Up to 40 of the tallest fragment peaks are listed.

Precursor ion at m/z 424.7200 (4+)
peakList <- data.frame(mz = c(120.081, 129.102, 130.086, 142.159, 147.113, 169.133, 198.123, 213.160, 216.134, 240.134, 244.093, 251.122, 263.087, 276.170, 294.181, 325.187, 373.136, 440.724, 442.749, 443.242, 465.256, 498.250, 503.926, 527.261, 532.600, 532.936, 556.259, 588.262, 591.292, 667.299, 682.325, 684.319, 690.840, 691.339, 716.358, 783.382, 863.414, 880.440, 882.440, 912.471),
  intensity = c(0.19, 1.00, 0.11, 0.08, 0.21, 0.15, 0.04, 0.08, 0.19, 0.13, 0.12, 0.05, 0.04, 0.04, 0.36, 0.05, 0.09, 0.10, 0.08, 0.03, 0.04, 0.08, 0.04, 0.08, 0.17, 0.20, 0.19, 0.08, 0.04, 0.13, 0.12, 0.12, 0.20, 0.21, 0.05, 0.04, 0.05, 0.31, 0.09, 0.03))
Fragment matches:
- 120.08: immonium F
- 129.10: y1-H2O
- 130.09: y1-NH3
- 147.11: y1
- 198.12: internal-SK-H2O
- 216.13: internal-SK
- 244.09: internal-NE
- 263.09: internal-MM
- 276.17: y2-H2O
- 294.18: y2
- 325.19: internal-PVQ
- 373.14: internal-NEE
- 440.72: y7²⁺
- 532.60: y13³⁺
- 532.94: y13³⁺ M+1
- 556.26: y4
- 667.30: y5-NH3
- 682.33: y11-NH3²⁺
- 684.32: y5
- 690.84: y11²⁺
- 691.34: y11²⁺ M+1
- 783.38: y6
- 863.41: y7-NH3
- 880.44: y7
- 912.47: b8
Assignment: VSKNEEKPVQMMFK as its M+1 isotope
Confidence: more likely than not, 80%
Competing matches: VSKN(deam)EEKPVQMMFK (less likely, 10%)
Protein match: Serpin B6 (SERPINB6, P35237)
Residues: 189-202

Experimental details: Sample source (organism): Homo sapiens. The digestion used trypsin. Fragmented by HCD.